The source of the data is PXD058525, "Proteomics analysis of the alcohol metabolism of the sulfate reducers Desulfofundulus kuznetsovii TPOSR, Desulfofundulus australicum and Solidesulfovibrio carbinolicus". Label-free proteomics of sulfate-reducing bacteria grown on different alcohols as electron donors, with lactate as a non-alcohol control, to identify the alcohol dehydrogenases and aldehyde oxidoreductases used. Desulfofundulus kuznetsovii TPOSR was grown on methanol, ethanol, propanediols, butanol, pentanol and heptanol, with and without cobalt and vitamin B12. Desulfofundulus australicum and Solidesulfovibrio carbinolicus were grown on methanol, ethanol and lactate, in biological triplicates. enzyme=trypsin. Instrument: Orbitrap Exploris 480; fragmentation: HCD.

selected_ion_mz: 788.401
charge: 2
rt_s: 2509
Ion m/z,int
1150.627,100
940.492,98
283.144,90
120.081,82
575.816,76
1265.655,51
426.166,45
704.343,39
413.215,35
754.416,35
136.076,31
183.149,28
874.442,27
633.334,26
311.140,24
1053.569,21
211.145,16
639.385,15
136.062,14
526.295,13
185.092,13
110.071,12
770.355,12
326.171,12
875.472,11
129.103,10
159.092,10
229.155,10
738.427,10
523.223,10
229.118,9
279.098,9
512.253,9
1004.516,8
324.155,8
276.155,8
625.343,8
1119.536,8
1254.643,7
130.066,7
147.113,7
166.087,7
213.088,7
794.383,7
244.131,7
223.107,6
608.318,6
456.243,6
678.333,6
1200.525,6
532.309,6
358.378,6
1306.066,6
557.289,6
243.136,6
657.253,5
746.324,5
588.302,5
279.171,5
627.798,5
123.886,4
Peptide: FYDPIWDLIHEK
How sure: 0.99
Not ruled out: none found
Formula: C77H106N16O20; Share of listed intensity explained: 76%; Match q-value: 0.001; Neutral mass: 1574.787 Da; Stretches of unproven order: F1-Y2
Peaks accounted for:
imm(H)	110.07
imm(F)	120.08
y_1-H2O	129.10
imm(Y)	136.08
y_1	147.11
imm(W)	159.09
int PI-CO	183.15
int DP-CO	185.09
int PI	211.15
int DP	213.09
int DL	229.12
y_2	276.16
int YD	279.10
a_2	283.14
b_2	311.14
int DPI	326.17
y_3	413.22
b_3	426.17
int DPIW	512.25
b_4	523.22
y_4	526.30
y_9(2+)	575.82
y_10(2+)	633.33
y_5	639.39
y_6	754.42
y_7	940.49
y_8	1053.57
y_9	1150.63
y_10	1265.66